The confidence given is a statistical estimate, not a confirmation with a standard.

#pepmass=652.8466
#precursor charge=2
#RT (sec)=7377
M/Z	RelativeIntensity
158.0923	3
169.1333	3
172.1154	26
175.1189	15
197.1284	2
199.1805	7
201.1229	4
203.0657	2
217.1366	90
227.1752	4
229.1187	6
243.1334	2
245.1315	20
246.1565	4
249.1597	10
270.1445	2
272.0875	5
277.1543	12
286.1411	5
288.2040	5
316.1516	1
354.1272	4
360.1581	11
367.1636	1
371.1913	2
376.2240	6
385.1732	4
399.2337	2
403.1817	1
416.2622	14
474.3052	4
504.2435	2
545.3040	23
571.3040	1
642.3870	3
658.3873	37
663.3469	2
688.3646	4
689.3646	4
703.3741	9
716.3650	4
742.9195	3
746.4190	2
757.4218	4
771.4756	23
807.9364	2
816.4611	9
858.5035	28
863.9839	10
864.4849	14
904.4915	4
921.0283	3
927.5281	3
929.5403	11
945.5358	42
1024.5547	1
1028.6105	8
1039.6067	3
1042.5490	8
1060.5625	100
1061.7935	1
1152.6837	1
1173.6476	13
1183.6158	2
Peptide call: MLDSSLLEQLR
Certainty: 99%
Theoretical neutral mass: 1303.6806 Da | Error: -1.5 ppm | Intensity explained: 70% | Bonds covered: 10 of 10 | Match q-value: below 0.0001 | Source protein: Alkyl hydroperoxide reductase subunit F (B9G79_06680, A0A1Z3N739) | Measured neutral mass: 1303.679 Da
Explained peaks:
- y1, 175.1189
- y2, 288.2040
- y3, 416.2622
- y4, 545.3040
- y5, 658.3873
- y6, 771.4756
- y7, 858.5035
- y8, 945.5358
- y9, 1060.5625
- y10, 1173.6476
- b2, 245.1315
- b3, 360.1581
- y1-NH3, 158.0923
- y3-NH3, 399.2337
- y8-H2O, 927.5281
- y9-H2O, 1042.5490
- a2, 217.1366
- int LL-CO, 199.1805
- int SL, 201.1229
- int DS, 203.0657
- int LL, 227.1752
- int LD, 229.1187
- int LE, 243.1334
- int LDS, 316.1516
- int LEQ, 371.1913
- int LDSS, 403.1817
Likely interfering peptide: LYVLINDVSLR (2+), giving b2 277.1543, b3 376.2240, y4 474.3052, y6 703.3741, y7 816.4611, y8 929.5403, y9 1028.6105

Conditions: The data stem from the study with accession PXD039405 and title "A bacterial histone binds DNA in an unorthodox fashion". Peptides were generated by digestion with trypsin. Which fragmentation method? HCD.